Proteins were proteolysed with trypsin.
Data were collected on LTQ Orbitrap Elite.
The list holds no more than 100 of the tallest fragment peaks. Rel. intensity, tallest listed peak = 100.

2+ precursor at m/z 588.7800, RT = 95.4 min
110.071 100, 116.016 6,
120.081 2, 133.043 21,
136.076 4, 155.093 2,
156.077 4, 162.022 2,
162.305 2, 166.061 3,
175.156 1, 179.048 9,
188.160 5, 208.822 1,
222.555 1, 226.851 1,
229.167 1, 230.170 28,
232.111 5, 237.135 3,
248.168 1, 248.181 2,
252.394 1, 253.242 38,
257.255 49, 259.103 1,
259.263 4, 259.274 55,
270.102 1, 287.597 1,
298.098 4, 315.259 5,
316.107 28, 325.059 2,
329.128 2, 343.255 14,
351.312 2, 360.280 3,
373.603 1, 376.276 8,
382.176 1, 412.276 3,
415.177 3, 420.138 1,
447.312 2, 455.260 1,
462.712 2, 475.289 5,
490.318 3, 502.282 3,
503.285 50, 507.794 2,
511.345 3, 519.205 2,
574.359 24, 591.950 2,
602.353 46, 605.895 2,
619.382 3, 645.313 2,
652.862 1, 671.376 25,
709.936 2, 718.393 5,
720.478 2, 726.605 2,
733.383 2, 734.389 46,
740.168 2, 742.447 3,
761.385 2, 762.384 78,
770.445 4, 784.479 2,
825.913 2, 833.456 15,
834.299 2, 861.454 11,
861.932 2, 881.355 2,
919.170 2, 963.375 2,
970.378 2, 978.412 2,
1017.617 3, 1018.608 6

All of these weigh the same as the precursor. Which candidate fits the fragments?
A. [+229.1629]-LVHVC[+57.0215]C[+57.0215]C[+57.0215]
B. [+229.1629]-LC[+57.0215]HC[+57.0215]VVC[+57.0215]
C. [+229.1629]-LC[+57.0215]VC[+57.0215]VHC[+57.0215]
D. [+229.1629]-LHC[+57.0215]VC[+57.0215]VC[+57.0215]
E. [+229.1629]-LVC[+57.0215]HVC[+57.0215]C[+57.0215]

The peptide is [+229.1629]-LC[+57.0215]VC[+57.0215]VHC[+57.0215] (C). Match counts for b and y ions: 3 for A, 4 for B, 9 for C, 3 for D and 4 for E.

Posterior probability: 0.95
Marked peaks: Imm-H = 110.071, Imm-C(cam) = 133.043, y1 = 179.048, cleaved tag = 230.170, VH internal = 237.135, y2-H2O = 298.098, a1 = 315.259, y2 = 316.107, b1 = 343.255, y3 = 415.177, C[+57.0215]VC[+57.0215] internal = 420.138, a2 = 475.289, b2 = 503.285, C[+57.0215]VC[+57.0215]V internal = 519.205, a3 = 574.359, b3 = 602.353, a4 = 734.389, b4 = 762.384, a5 = 833.456, y6 = 834.299, b5 = 861.454